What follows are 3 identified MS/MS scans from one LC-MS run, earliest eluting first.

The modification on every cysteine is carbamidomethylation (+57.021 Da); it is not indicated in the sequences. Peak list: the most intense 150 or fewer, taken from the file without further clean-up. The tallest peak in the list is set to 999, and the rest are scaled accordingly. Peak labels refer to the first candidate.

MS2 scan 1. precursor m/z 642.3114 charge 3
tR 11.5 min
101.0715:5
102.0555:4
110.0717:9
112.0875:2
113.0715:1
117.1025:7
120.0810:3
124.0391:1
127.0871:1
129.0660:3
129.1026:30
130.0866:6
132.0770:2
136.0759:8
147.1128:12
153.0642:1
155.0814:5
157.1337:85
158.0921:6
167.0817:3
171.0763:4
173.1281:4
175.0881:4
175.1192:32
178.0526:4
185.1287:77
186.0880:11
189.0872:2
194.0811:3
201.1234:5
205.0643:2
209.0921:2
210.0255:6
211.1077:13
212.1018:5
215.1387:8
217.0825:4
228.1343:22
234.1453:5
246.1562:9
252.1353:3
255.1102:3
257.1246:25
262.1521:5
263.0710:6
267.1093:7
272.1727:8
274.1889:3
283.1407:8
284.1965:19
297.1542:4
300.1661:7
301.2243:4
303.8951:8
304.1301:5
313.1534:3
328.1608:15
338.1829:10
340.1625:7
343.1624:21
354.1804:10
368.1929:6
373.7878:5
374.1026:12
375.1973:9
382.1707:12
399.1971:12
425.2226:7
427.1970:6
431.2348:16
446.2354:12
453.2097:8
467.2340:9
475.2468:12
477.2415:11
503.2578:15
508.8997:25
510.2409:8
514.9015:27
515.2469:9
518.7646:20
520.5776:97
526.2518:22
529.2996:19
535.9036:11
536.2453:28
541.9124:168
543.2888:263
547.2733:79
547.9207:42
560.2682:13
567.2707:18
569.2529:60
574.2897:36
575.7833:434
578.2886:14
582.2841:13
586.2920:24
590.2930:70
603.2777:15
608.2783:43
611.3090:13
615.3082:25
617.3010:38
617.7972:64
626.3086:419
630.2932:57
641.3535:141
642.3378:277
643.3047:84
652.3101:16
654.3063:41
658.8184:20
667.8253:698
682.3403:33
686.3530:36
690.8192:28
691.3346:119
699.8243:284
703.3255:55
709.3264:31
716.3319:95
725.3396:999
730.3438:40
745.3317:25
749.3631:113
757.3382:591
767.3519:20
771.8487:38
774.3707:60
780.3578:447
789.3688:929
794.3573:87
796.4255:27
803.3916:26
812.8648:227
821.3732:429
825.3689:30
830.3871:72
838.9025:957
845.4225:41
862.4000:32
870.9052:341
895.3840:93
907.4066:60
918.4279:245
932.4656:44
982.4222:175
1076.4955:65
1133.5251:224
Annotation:
101.07: Q immonium
112.09: R-NH3 immonium
136.08: Y immonium
157.13: a2+
158.09: y1-NH3+
175.12: y1+
185.13: b2+
228.13: internal VQ
262.15: y2+
263.07: internal DM[Oxidation]
284.20: b3+
343.16: internal VQD
446.24: y4+
475.25: y8++
518.76: y9++
543.29: y5+
547.27: y10++
567.27: y11-NH3++
575.78: y11++
617.30: y12-H2O++
617.80: y12-NH3++
626.31: y12++
667.83: y13-CH4SO++
690.82: y13-H2O++
699.82: y13++
725.34: y14-CH4SO++
757.34: y14++
780.36: b15-NH3++
789.37: y15-CH4SO++
821.37: y15++
838.90: y16-CH4SO++
845.42: y7-NH3+
870.91: y16++
932.47: y8-NH3+
1133.53: y11-NH3+
Call: AIVQDM[Oxidation]TGGSSYRPPSSR, 0.99

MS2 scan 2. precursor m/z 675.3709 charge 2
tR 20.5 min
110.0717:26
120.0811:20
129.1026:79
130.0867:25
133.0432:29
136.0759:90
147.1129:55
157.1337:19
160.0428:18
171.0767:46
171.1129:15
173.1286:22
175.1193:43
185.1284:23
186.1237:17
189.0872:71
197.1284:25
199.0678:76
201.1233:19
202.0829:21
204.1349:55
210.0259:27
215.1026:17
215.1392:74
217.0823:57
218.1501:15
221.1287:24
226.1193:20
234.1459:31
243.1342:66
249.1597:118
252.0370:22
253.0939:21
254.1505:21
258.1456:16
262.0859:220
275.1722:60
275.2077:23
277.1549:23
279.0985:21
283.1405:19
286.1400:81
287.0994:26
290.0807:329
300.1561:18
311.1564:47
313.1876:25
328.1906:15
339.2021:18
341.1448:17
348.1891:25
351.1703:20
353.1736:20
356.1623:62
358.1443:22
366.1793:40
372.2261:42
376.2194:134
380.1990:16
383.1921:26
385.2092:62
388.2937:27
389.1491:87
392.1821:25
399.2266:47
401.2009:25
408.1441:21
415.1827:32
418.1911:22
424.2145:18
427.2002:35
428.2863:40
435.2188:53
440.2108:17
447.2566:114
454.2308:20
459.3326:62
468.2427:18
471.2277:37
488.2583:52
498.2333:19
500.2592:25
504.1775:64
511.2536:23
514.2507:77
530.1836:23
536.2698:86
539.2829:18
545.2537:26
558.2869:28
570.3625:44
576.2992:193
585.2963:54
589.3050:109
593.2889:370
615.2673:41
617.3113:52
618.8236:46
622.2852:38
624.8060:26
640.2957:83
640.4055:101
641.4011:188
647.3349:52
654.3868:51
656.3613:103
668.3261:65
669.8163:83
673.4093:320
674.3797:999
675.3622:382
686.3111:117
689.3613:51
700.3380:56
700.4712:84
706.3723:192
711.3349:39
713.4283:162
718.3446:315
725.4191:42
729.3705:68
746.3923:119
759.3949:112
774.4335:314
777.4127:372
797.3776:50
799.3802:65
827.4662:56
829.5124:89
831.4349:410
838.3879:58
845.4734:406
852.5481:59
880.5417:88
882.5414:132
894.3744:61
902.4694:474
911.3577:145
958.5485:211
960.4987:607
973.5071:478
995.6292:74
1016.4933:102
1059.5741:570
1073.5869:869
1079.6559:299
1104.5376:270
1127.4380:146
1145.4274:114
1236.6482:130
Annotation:
129.10: y1-H2O+
130.09: y1-NH3+
136.08: Y immonium
147.11: y1+
249.16: a2+
275.21: y2+
277.15: b2+
388.29: y3+
392.18: b3+
459.33: y4+
570.36: y5-NH3+
618.82: y10++
700.47: y6+
829.51: y7+
958.55: y8+
1073.59: y9+
1236.65: y10+
Call: LYDEELQALKK, 0.90

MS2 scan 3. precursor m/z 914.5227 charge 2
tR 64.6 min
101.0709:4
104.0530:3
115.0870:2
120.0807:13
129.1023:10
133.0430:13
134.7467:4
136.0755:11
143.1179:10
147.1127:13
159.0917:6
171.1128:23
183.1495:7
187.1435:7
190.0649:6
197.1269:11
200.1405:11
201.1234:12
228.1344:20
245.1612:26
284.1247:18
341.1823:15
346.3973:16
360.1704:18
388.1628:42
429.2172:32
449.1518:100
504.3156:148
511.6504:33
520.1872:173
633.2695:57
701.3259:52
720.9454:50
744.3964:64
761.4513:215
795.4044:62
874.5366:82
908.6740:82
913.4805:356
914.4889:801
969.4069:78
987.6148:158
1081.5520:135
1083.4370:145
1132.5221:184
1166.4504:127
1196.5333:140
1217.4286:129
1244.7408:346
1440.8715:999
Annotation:
120.08: F immonium
129.10: y1-H2O+
133.04: C(cam) immonium
143.12: a2+
147.11: y1+
171.11: b2+
197.13: internal PV
200.14: a3+
201.12: internal SI
228.13: b3+
341.18: internal PVGS
360.17: a4+
388.16: b4+
504.32: y4+
720.95: y14++
761.45: y7+
874.54: y8+
987.61: y9+
1244.74: y12+
1440.87: y14+
Call: GLGCPVGSILLGSLPFIK, 0.99

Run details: Sample: Polytomella sp. SAG 198.80. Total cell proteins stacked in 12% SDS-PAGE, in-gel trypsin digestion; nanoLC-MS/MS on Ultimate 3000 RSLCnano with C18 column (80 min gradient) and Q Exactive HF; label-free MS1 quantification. Experimental condition: strain: SAG 198.80; material: cells; medium: HAP medium with acetate (1 gC/L); time: exponential growth phase. Digest: trypsin. MS instrument: Q Exactive HF.